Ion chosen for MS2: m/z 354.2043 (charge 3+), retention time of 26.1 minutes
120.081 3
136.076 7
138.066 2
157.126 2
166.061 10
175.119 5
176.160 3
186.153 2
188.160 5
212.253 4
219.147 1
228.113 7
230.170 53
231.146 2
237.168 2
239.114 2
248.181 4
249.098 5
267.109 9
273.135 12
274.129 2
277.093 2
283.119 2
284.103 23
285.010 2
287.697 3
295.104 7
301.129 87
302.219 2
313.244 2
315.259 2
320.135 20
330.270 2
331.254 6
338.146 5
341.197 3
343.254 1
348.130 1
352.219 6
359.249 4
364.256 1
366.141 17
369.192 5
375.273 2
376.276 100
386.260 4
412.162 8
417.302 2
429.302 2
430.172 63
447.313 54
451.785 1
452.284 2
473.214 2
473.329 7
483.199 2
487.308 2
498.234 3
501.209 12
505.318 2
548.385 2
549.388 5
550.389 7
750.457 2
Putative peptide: YHEALAK[+229.1629] (98%)
Modified residues: a TMT 6/10/11-plex tag on K7
Elemental formula: C46[13C]4H78N11[15N]O13
Theoretical neutral mass: 1059.5916 Da
Error: -0.5 ppm
Bond coverage: 5 of 6
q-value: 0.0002
From protein: Superoxide dismutase [Mn], mitochondrial (Sod2, P09671)
Location: 69-75
Protein's organism: Mus musculus
Precursor neutral mass: 1059.591 Da
Interpreted peaks: y1+ (376.276); y2+ (447.313); b2+ (301.129); b3+ (430.172); b4+ (501.209); y1-NH3+ (359.249); y2-H2O+ (429.302); b2-H2O+ (283.119); b3-H2O+ (412.162); b4-H2O+ (483.199); a2+ (273.135); a4+ (473.214); HE-CO internal (239.114); HE-H2O internal (249.098); HE internal (267.109); HEA-H2O internal (320.135); HEA internal (338.146); Y immonium (136.076); tag ion (230.170)

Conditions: Source species: Mus musculus. The digestion used trypsin. The mass spectrometer used for acquisition was Q Exactive HF.